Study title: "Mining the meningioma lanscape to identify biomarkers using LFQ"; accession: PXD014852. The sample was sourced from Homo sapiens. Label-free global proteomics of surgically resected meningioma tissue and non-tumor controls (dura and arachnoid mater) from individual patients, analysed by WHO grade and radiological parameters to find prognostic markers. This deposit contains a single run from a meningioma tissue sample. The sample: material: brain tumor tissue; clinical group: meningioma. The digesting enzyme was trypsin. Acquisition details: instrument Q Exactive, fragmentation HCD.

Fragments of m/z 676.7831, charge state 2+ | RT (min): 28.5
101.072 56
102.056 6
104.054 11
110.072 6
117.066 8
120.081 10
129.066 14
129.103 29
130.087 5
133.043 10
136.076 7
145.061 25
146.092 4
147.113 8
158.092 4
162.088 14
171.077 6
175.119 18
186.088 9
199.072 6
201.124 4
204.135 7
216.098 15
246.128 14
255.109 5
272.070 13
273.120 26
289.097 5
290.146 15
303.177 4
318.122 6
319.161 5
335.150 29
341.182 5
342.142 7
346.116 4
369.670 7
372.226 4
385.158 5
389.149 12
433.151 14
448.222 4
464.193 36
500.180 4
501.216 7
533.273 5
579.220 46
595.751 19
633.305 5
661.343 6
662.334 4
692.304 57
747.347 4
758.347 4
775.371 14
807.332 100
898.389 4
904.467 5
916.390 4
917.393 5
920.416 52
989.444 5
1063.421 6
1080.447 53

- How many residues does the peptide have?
  The peptide has 11 residues.

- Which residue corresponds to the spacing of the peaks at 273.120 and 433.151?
  gap=160.031; residue=cysteine (C) with carbamidomethylation; residue mass=160.031

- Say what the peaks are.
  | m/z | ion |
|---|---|
| 101.072 | Q immonium |
| 102.056 | E immonium |
| 117.066 | a2 |
| 133.043 | C(cam) immonium |
| 145.061 | b2 |
| 158.092 | y1-NH3 |
| 175.119 | y1 |
| 186.088 | internal GQ |
| 255.109 | b3-H2O |
| 273.120 | b3 |
| 289.097 | internal QC[Carbamidomethyl] |
| 318.122 | y2-NH3 |
| 335.150 | y2 |
| 346.116 | internal GQC[Carbamidomethyl] |
| 389.149 | internal C[Carbamidomethyl]LD |
| 433.151 | b4 |
| 464.193 | y3 |
| 579.220 | y4 |
| 595.751 | y9-H2O++ |
| 692.304 | y5 |
| 807.332 | y6 |
| 920.416 | y7 |
| 1063.421 | y8-NH3 |
| 1080.447 | y8 |

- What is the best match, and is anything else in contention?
  SGQC[Carbamidomethyl]LDIDEC[Carbamidomethyl]R
How sure: high, 99%

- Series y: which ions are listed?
  y1, y2, y3, y4, y5, y6, y7 and y8.